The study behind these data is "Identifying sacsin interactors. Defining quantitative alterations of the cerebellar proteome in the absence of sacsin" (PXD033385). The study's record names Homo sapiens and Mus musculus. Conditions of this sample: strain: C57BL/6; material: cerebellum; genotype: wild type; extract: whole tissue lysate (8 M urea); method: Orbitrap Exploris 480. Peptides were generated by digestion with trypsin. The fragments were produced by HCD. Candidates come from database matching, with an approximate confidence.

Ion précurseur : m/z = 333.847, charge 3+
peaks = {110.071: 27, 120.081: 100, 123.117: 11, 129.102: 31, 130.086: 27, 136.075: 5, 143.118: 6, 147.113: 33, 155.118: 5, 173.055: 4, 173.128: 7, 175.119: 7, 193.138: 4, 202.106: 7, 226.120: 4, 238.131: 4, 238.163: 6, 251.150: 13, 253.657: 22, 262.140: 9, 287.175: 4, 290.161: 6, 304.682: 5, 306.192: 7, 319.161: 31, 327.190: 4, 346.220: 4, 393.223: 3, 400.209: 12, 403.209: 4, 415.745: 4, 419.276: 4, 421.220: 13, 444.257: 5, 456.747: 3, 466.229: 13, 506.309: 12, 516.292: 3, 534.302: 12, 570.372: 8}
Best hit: SLHT[Dehydrated]LFGDK, strong, 85%
Modified residues: dehydration on T4 | Chemical formula: C46H70N12O13 | Matched intensity: 76% | Bonds covered: 7 of 8 | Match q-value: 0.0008 | Observed mass: 998.519 Da | Order taken from the database: H3-T4
Matched peaks: 120.081 = imm(F), 147.113 = y1, 319.161 = y3, 129.102 = y1-H2O, 130.086 = y1-NH3, 110.071 = imm(H), 251.150 = int(LH), 421.220 = b4, 466.229 = y4, 534.302 = b5, 506.309 = a5, 400.209 = y7²⁺, 262.140 = y2, 173.128 = a2, 202.106 = b4-H2O²⁺, 290.161 = y5²⁺, 403.209 = b4-H2O, 173.055 = int(GD), 516.292 = b5-H2O, 393.223 = a4, 456.747 = y8²⁺